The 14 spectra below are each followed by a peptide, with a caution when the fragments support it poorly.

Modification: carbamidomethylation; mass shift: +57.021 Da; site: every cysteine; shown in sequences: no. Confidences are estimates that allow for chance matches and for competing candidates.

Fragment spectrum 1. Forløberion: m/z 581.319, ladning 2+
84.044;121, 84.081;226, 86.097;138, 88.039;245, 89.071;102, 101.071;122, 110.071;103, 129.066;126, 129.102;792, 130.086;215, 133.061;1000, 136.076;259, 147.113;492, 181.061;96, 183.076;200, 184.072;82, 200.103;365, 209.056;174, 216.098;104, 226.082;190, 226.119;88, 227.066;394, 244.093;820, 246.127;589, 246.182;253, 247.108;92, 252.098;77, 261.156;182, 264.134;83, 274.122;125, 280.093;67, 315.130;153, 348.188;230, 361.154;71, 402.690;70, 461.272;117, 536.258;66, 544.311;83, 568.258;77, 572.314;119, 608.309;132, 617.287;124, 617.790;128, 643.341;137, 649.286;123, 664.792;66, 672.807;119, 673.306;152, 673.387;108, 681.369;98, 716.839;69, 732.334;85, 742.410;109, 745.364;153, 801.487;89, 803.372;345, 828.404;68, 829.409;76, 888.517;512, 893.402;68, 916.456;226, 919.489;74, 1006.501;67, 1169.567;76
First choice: CLSKNEAIVK
Confidence: 99%
Close rivals: none
Share of listed intensity explained: 38%
Assigned peaks: 147.113 (y1), 246.182 (y2), 673.387 (y6), 801.487 (y7), 888.517 (y8), 274.122 (b2), 361.154 (b3), 732.334 (b6), 803.372 (b7), 916.456 (b8), 129.102 (y1-H2O), 130.086 (y1-NH3), 246.127 (a2), 572.314 (parent-H2O^2), 315.130 (NEA internal), 84.044 (immonium E-H2O), 84.081 (immonium K-NH3), 86.097 (immonium L/I)

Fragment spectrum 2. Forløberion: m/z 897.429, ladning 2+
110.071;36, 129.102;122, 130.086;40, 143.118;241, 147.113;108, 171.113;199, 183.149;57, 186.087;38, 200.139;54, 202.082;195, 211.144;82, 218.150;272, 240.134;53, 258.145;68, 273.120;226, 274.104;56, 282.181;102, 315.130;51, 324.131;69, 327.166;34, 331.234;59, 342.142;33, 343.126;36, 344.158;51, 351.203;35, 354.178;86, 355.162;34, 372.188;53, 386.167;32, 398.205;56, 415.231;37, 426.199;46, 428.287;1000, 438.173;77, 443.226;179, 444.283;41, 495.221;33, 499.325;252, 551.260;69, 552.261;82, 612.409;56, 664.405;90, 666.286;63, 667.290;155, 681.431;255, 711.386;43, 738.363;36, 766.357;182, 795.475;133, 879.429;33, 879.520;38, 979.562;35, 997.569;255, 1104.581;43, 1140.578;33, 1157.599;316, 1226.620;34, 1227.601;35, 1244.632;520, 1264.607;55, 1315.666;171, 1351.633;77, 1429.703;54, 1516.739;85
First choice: [+42.0106]-KSNS[+79.9663]KVLDINFYDK as its M+1 isotope
Confidence: 90%
Close rivals: none
Share of listed intensity explained: 19%
Assigned peaks: 147.113 (y1), 171.113 (b1), 258.145 (b2), 372.188 (b3), 766.357 (b6), 879.429 (b7), 129.102 (y1-H2O), 130.086 (y1-NH3), 240.134 (b2-H2O), 354.178 (b3-H2O), 355.162 (b3-NH3), 1351.633 (b11-NH3), 143.118 (a1), 738.363 (a6)

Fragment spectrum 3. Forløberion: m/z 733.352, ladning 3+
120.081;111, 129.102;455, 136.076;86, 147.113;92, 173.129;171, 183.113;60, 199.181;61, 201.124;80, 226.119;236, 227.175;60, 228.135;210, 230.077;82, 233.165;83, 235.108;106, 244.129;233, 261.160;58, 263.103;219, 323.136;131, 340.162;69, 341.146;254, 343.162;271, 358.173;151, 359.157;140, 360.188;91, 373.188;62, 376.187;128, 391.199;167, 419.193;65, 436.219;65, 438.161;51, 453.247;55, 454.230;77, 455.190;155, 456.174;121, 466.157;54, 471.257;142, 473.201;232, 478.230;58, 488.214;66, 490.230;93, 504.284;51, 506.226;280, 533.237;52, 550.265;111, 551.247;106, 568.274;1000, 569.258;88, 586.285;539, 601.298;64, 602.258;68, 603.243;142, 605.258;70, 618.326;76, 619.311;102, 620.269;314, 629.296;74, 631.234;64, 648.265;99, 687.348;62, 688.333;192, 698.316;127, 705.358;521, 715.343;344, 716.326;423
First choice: no reliable match

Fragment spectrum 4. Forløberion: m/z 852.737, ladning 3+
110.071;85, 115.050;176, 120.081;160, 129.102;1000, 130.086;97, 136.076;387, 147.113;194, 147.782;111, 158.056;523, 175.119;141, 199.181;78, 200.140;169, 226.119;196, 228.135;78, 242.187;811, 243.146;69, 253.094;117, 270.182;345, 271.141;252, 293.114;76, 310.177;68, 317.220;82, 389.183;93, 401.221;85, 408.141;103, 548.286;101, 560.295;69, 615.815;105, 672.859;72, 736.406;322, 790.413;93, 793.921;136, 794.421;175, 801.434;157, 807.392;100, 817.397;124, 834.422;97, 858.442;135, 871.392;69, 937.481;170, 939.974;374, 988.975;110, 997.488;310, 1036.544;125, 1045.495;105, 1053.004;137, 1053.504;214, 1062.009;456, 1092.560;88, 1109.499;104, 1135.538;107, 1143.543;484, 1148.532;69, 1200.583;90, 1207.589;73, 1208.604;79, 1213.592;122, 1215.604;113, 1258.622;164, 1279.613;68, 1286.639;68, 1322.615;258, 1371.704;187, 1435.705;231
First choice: unidentified

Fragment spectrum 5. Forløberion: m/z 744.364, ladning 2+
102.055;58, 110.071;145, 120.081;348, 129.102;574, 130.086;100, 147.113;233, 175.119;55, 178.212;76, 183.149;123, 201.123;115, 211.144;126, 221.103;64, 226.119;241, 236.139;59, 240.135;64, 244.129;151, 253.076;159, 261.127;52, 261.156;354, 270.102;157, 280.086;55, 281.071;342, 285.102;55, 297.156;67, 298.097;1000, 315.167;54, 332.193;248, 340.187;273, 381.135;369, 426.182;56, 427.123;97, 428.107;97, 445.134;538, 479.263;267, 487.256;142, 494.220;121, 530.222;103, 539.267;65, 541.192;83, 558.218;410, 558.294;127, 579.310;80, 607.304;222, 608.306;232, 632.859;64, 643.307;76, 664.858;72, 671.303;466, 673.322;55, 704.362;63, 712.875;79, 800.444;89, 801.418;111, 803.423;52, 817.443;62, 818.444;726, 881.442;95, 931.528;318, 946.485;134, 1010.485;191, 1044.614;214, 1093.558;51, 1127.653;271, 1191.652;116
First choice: no confident match

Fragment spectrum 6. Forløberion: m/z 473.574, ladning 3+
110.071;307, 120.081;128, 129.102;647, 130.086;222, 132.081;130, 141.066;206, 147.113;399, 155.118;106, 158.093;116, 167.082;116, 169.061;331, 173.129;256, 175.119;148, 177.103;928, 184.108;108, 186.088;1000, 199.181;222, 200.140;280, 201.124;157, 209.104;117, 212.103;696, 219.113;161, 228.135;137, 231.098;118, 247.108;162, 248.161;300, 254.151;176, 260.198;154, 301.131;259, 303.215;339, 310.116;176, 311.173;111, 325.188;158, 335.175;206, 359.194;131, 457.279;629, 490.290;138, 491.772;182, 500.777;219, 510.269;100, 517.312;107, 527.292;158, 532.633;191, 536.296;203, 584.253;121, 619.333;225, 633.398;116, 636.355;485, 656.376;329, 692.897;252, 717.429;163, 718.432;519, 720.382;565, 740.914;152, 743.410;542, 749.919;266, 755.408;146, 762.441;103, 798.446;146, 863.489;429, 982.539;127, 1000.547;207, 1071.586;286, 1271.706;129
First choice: none found

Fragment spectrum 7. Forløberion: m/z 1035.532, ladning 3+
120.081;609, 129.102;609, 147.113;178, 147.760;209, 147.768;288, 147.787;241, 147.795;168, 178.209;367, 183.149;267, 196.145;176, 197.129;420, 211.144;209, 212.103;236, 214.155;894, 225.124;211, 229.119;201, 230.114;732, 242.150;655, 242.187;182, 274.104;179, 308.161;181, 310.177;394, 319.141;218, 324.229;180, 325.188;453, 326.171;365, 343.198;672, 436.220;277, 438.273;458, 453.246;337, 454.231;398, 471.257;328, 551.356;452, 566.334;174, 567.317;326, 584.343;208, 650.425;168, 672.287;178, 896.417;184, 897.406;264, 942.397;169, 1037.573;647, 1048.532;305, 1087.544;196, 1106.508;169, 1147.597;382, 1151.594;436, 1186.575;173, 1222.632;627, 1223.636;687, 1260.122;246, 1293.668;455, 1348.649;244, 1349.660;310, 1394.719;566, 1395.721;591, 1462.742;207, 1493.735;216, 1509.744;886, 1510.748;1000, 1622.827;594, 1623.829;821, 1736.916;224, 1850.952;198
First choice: QLTQIFTSEGFNIIDTAADGEEAVIKYK as its M+3 isotope
Confidence: 65%
Close rivals: QLTQIFTSEGFN[+0.9840]IIDTAADGEEAVIKYK as its M+2 isotope (confidence 25%)
The 1 Da shift has two readings: isotope or deamidation.
Assigned peaks, assuming the first: 147.113 (y1), 310.177 (y2), 438.273 (y3), 551.356 (y4), 650.425 (y5), 1151.594 (y10), 1222.632 (y11), 1293.668 (y12), 1394.719 (y13), 1509.744 (y14), 1622.827 (y15), 242.150 (b2), 343.198 (b3), 471.257 (b4), 584.343 (b5), 1048.532 (b9), 129.102 (y1-H2O), 225.124 (b2-NH3), 325.188 (b3-H2O), 326.171 (b3-NH3), 453.246 (b4-H2O), 454.231 (b4-NH3), 566.334 (b5-H2O), 567.317 (b5-NH3), 1087.544 (b10-H2O), 1348.649 (b12-H2O), 214.155 (a2), 212.103 (TQ-H2O internal), 229.119 (ID internal), 230.114 (TQ internal), 242.187 (IK internal), 274.104 (SEG internal), 319.141 (GFN internal), 120.081 (immonium F), 1223.636 (y11 isotope), 1349.660 (b12-H2O isotope), 1395.721 (y13 isotope), 1510.748 (y14 isotope), 1623.829 (y15 isotope)

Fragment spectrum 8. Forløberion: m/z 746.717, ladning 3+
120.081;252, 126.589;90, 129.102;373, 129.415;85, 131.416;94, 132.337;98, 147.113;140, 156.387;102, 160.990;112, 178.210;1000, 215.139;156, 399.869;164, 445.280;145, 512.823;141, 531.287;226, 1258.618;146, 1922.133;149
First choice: none found

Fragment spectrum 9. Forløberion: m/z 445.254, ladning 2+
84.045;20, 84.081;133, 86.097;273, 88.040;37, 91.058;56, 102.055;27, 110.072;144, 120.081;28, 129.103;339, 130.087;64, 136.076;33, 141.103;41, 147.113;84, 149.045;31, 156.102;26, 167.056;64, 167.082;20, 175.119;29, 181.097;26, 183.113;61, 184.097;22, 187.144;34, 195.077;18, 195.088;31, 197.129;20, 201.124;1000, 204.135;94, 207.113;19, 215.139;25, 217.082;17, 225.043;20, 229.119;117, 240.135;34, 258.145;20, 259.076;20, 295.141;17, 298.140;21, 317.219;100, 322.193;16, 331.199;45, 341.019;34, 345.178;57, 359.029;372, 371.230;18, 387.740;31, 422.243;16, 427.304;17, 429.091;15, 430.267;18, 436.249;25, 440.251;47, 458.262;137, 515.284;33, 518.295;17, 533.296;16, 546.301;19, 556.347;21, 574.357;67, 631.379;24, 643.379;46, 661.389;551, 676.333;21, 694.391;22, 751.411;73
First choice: KELSN[+0.9840]GIK
Confidence: 95%
Close rivals: none
Share of listed intensity explained: 27%
Assigned peaks: 147.113 (y1), 317.219 (y3), 258.145 (b2), 371.230 (b3), 458.262 (b4), 129.103 (y1-H2O), 130.087 (y1-NH3), 240.135 (b2-H2O), 440.251 (b4-H2O), 430.267 (a4), 436.249 (parent-H2O^2), 84.045 (immonium E-H2O), 84.081 (immonium K-NH3), 86.097 (immonium L/I), 102.055 (immonium E)

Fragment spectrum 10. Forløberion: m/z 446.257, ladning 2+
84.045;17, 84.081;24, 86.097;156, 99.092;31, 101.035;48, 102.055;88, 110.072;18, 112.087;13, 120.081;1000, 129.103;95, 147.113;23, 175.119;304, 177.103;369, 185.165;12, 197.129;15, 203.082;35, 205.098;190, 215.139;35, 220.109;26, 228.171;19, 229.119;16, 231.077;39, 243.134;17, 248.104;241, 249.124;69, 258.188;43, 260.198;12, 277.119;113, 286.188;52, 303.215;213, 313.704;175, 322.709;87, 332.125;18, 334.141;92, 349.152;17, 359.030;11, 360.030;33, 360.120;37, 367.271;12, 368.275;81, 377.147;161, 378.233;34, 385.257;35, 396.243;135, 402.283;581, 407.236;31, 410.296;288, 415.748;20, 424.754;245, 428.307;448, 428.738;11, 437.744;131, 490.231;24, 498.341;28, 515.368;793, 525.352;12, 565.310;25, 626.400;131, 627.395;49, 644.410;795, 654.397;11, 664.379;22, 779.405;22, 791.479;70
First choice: [+42.0106]-GFEIVKR as its M+1 isotope
Confidence: 90%
Close rivals: none
Share of listed intensity explained: 63%
Assigned peaks: 175.119 (y1), 303.215 (y2), 402.283 (y3), 515.368 (y4), 258.188 (y4^2), 644.410 (y5), 322.709 (y5^2), 791.479 (y6), 396.243 (y6^2), 286.188 (y2-NH3), 385.257 (y3-NH3), 498.341 (y4-NH3), 626.400 (y5-H2O), 313.704 (y5-H2O^2), 215.139 (EI-CO internal), 228.171 (VK internal), 243.134 (EI internal), 249.124 (FE-CO internal), 277.119 (FE internal), 84.045 (immonium E-H2O), 84.081 (immonium K-NH3), 86.097 (immonium L/I), 102.055 (immonium E), 112.087 (immonium R-NH3), 120.081 (immonium F), 627.395 (y5-H2O isotope)

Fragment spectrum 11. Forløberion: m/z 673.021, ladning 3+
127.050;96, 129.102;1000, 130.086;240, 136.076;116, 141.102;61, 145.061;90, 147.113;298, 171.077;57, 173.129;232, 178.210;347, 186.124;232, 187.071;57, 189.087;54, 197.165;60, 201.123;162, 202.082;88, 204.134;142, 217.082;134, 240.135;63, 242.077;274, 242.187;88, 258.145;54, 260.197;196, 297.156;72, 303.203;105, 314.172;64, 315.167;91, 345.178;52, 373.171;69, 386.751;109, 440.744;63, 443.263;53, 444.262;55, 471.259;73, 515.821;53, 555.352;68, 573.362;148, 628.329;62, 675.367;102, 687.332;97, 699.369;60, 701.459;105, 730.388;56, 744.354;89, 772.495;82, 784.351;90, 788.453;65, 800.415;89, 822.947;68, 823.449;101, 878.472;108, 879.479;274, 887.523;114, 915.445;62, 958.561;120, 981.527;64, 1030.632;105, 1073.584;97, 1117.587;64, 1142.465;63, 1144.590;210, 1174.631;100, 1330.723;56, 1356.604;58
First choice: [+42.0106]-TDLGKEGVTDADAKEAILK as its M+1 isotope
Confidence: 99%
Close rivals: none
Share of listed intensity explained: 49%
Assigned peaks: 147.113 (y1), 260.197 (y2), 573.362 (y5), 701.459 (y6), 772.495 (y7), 386.751 (y7^2), 887.523 (y8), 444.262 (y8^2), 958.561 (y9), 1073.584 (y10), 1174.631 (y11), 1330.723 (y13), 730.388 (y14^2), 822.947 (y16^2), 879.479 (y17^2), 129.102 (y1-H2O), 130.086 (y1-NH3), 242.187 (y2-H2O), 555.352 (y5-H2O), 240.135 (GVT-H2O internal), 258.145 (GVT internal), 297.156 (GKE-H2O internal), 314.172 (EAI internal), 315.167 (GKE internal), 373.171 (GVTD internal), 823.449 (y16^2 isotope)

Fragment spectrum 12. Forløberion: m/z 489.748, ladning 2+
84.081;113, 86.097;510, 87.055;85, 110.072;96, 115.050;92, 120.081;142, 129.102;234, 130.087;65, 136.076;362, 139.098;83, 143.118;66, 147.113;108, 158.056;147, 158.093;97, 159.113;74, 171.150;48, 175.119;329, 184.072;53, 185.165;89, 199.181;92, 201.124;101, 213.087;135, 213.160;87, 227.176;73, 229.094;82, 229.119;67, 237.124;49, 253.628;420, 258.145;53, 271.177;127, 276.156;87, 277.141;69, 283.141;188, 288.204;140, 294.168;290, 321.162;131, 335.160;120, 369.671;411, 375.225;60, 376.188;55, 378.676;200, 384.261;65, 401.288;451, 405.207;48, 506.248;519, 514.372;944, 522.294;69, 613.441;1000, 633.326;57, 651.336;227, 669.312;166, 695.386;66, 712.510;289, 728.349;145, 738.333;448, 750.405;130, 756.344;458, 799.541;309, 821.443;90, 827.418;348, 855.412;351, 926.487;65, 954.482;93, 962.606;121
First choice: no peptide assigned

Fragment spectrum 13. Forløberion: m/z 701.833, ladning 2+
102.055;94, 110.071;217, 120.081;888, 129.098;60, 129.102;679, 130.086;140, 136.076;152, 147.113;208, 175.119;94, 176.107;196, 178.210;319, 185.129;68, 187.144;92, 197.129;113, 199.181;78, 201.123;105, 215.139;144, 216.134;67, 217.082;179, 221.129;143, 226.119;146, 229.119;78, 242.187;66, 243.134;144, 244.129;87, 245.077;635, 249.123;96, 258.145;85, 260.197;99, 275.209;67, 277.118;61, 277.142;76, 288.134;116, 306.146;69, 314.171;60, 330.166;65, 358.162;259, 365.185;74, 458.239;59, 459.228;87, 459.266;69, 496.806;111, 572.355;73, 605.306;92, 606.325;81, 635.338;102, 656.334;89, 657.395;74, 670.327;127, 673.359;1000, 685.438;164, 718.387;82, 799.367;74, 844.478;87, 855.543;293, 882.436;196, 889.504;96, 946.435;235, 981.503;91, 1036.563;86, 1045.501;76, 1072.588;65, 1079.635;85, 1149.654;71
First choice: DELVFETGFM[+15.9949]AK
Confidence: 99%
Close rivals: none
Share of listed intensity explained: 44%
Assigned peaks: 147.113 (y1), 365.185 (y3), 670.327 (y6), 799.367 (y7), 946.435 (y8), 1045.501 (y9), 245.077 (b2), 358.162 (b3), 129.102 (y1-H2O), 130.086 (y1-NH3), 201.123 (y2-NH3), 606.325 (y6-CH4SO), 882.436 (y8-CH4SO), 981.503 (y9-CH4SO), 217.082 (a2), 330.166 (a3), 288.134 (TGF-H2O internal), 306.146 (TGF internal), 102.055 (immonium E), 120.081 (immonium F)

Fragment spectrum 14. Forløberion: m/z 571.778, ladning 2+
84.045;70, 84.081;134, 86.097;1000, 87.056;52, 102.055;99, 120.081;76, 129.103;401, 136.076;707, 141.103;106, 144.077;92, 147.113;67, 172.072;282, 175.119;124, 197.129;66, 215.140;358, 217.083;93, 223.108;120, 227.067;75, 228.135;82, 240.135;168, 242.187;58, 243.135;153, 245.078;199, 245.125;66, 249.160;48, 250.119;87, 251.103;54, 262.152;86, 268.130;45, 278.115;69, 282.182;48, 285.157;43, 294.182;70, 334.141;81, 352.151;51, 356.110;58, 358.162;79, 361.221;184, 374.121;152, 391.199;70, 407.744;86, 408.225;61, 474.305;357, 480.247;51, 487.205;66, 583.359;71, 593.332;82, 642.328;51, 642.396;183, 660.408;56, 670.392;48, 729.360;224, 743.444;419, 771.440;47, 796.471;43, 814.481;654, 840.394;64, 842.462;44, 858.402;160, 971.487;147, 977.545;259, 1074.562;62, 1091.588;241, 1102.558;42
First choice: [+42.0106]-QIESAYNFK as its M+1 isotope
Confidence: 80%
Close rivals: [+42.0106]-Q[+0.9840]IESAYNFK (confidence 5%)
The 1 Da shift has two readings: isotope or deamidation.
Assigned peaks, assuming the first: 147.113 (y1), 294.182 (y2), 408.225 (y3), 642.328 (y5), 729.360 (y6), 858.402 (y7), 971.487 (y8), 129.103 (y1-H2O), 391.199 (y3-NH3), 840.394 (y7-H2O), 84.045 (immonium E-H2O), 84.081 (immonium K-NH3), 86.097 (immonium L/I), 87.056 (immonium N), 102.055 (immonium E), 120.081 (immonium F), 136.076 (immonium Y)

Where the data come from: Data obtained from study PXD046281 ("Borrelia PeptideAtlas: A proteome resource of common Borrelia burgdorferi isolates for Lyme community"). This one is from Borreliella burgdorferi. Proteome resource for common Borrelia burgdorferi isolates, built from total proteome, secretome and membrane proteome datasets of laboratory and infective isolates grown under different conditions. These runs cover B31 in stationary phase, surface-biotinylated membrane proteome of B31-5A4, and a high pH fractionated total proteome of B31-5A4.